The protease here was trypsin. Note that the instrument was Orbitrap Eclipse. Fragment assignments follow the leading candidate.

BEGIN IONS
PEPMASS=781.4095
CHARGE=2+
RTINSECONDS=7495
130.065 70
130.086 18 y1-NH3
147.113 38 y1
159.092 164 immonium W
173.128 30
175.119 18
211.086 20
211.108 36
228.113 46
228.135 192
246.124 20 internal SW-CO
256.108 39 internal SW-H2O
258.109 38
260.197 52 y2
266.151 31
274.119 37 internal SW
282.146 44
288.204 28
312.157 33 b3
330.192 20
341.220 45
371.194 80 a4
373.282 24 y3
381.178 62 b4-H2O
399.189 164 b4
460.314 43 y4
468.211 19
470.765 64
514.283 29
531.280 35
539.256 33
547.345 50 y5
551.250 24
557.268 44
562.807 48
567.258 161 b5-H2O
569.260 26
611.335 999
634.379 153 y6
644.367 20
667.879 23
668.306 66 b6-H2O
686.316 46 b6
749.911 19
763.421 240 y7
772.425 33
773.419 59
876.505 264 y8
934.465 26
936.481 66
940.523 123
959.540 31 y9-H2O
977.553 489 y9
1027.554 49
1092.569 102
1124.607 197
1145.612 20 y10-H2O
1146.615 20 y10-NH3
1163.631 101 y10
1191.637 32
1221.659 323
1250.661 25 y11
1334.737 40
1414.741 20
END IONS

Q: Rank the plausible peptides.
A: [Gln->pyro-Glu]-QSLSWTLESSSLLK [confident]
Probably co-isolated: VQLPPSPAGAVQELR (2+), giving 175.119 [y1], 228.135 [b2], 288.204 [y2], 341.220 [b3], 940.523 [y9], 1027.554 [y10], 1124.607 [y11], 1221.659 [y12], 1334.737 [y13]